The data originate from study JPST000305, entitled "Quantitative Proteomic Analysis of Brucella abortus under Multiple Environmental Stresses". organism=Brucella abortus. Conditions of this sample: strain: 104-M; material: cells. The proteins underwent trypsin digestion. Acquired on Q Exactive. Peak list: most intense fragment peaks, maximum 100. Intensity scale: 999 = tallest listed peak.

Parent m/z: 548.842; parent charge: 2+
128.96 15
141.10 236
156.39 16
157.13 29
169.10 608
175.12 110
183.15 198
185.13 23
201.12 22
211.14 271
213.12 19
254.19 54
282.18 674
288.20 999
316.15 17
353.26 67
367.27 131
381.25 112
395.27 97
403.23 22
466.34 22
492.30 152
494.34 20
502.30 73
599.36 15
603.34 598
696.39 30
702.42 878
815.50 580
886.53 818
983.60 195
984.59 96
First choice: LPAIVTVDLR (high)
Mods: none; Chemical formula: C50H89N13O14; Explained intensity: 96%; Cleavages seen: 9 of 9; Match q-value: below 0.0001; From protein: Electron transfer flavoprotein subunit beta (etfB, Q57AT3); Location: 170-179; Protein's organism: Brucella abortus; Order not shown by the fragments: none
Fragment assignments:
| m/z | ion |
|---|---|
| 141.10 | internal PA-CO |
| 157.13 | internal AI-CO |
| 169.10 | internal PA |
| 175.12 | y1 |
| 183.15 | a2 |
| 185.13 | internal AI |
| 201.12 | internal VT |
| 211.14 | b2 |
| 254.19 | a3 |
| 282.18 | b3 |
| 288.20 | y2 |
| 316.15 | internal TVD |
| 367.27 | a4 |
| 381.25 | internal PAIV |
| 395.27 | b4 |
| 403.23 | y3 |
| 466.34 | a5 |
| 492.30 | y9++ |
| 494.34 | b5 |
| 502.30 | y4 |
| 603.34 | y5 |
| 702.42 | y6 |
| 815.50 | y7 |
| 886.53 | y8 |
| 983.60 | y9 |